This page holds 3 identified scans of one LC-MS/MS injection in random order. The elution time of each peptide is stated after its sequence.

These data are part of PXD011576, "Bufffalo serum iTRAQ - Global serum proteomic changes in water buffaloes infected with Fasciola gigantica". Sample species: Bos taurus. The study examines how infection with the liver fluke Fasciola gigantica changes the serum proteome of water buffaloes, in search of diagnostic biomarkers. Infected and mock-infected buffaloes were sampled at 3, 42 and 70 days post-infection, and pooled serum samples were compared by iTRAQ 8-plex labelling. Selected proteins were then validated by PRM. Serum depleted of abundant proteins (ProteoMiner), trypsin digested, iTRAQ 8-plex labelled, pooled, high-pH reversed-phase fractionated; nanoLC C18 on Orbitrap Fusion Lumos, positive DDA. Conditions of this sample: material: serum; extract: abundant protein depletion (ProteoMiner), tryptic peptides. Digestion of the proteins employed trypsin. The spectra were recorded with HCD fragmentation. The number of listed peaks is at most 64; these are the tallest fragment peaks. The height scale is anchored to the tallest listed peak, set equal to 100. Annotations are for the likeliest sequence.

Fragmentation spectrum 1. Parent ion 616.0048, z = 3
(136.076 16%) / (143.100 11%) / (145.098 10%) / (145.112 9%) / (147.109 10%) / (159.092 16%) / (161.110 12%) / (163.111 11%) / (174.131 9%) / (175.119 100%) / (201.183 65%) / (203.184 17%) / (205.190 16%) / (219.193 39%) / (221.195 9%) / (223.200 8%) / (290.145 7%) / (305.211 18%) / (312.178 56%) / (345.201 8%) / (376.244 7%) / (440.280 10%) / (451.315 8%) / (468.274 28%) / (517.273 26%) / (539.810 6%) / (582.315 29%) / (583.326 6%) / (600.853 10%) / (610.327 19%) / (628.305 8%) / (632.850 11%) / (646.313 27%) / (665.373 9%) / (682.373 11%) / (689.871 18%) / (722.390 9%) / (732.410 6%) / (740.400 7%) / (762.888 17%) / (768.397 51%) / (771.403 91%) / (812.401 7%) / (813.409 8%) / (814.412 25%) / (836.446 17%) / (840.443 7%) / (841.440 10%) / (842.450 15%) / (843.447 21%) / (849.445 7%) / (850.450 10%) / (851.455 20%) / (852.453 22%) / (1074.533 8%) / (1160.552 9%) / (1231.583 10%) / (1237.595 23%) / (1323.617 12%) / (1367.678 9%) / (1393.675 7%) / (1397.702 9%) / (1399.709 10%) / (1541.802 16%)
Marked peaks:
ion	m/z
y1 +R	175.119
y2 +D	290.145
y4 +NL	517.273
y5 +E	646.313
y6²⁺ +K(itraq8)	539.810
y7²⁺ +W	632.850
y8²⁺ +N	689.871
b1 +(itraq8)-Y	468.274
b2 +N	582.315
b3 +W	768.397
b4²⁺ +K(itraq8)	600.853
b5²⁺ +E	665.373
b6²⁺ +N	722.390
b8²⁺ +LD	836.446
y5-H2O	628.305
a1	440.280
a3	740.400
precursor-NH3³⁺	610.327
imm(Y)	136.076
imm(W)	159.092
tag ion	305.211
Rank 1: (itraq8)-YNWK(itraq8)ENLDR
Probability: 0.99
tR = 40.8 min

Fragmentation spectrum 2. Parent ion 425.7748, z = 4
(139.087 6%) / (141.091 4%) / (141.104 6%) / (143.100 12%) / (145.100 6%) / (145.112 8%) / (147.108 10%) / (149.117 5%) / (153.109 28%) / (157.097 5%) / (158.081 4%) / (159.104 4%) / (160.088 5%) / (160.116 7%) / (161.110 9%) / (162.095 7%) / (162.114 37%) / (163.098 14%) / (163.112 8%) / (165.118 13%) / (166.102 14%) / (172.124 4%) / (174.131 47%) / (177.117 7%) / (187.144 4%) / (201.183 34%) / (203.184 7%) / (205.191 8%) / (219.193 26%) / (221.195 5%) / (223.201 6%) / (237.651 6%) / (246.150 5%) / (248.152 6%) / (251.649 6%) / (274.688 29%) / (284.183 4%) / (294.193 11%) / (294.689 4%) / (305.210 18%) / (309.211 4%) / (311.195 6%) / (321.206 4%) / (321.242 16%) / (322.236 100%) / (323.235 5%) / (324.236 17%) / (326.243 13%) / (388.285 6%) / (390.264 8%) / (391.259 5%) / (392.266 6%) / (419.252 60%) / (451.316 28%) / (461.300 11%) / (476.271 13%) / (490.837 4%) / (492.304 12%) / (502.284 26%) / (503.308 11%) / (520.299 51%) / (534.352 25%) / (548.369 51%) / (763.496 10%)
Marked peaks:
ion	m/z
y1 +K(itraq8)	451.316
y2 +P	548.369
y2²⁺	274.688
y3²⁺ +K(itraq8)	490.837
y4²⁺ +S	534.352
b2 +(itraq8)-TN	520.299
a2	492.304
tag ion	305.210
Rank 1: (itraq8)-TNISK(itraq8)PK(itraq8)
Probability: 0.95
tR = 26.0 min

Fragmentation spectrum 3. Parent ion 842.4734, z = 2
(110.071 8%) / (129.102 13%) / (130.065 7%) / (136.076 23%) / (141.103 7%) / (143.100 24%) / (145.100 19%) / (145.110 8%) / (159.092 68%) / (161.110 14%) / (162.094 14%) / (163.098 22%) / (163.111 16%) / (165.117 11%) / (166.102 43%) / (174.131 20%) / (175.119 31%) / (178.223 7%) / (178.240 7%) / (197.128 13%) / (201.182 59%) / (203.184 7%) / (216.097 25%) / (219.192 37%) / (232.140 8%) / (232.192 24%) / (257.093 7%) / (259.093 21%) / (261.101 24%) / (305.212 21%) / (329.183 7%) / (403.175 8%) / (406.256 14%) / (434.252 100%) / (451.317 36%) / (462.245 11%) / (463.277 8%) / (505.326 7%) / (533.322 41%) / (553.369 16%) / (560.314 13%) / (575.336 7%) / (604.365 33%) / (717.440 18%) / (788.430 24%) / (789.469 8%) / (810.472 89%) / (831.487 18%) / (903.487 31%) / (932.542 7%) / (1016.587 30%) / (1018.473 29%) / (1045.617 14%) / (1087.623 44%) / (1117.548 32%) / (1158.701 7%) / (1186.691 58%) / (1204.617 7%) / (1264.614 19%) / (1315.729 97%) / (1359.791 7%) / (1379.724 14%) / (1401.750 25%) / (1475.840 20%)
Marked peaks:
ion	m/z
y1 +R	175.119
y2 +G	232.140
b1 +(itraq8)-E	434.252
b2 +V	533.322
b3 +A	604.365
b4 +L	717.440
b5 +N	831.487
b6 +T	932.542
b7 +I	1045.617
b8 +I	1158.701
y4-CH4SO	462.245
y9-CH4SO	1016.587
y10-CH4SO	1087.623
y11-CH4SO	1186.691
a1	406.256
a2	505.326
precursor-CH4SO²⁺	810.472
tag ion	305.212
Rank 1: (itraq8)-EVALNTIIFM(ox)GR
Probability: 0.99
tR = 59.6 min